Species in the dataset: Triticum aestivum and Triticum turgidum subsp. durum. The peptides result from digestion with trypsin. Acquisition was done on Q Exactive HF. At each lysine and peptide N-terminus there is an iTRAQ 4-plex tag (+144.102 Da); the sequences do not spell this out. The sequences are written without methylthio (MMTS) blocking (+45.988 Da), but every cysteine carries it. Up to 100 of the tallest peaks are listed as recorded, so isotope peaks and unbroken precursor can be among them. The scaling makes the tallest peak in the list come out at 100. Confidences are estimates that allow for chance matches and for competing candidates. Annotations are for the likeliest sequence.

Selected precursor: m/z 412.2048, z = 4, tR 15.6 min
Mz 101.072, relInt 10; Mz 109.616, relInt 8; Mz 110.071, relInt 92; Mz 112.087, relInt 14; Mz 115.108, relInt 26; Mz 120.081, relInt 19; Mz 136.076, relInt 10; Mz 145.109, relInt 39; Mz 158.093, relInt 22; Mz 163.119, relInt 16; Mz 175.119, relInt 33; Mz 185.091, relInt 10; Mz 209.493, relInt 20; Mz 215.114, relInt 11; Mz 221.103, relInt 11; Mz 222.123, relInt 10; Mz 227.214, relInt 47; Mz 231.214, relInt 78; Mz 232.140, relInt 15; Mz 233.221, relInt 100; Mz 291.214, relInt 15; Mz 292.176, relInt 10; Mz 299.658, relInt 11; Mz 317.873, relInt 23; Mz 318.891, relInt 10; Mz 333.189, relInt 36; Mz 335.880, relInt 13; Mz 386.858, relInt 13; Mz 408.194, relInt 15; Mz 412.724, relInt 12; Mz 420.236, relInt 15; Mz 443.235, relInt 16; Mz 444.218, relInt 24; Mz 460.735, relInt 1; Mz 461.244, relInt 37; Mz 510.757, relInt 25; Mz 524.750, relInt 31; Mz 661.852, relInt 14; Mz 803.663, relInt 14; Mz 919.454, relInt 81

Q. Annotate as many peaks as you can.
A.
  175.12 y(1) +R
  232.14 y(2) +G
  333.19 y(3) +T
  461.24 y(4) +Q
  299.66 y(5)(2+) +H
  292.18 b(1) +F
  420.24 b(2) +Q
  919.45 b(6)
  524.75 b(7)(2+) +E
  158.09 y(1)-NH3
  215.11 y(2)-NH3
  443.24 y(4)-H2O
  444.22 y(4)-NH3
  222.12 y(4)-H2O(2+)
  101.07 Imm-Q
  110.07 Imm-H
  112.09 Imm-R-NH3
  120.08 Imm-F
  145.11 cleaved tag
  115.11 tag reporter

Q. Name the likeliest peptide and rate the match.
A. FQPMRDEHQTGR
Conf.: secure
Other possibilities: none in contention

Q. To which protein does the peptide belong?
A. Uncharacterized protein (TRITD_6Bv1G204270, A0A9R1BES7, Triticum turgidum), residues 44 to 55; it is shared, with other genes numbering 5.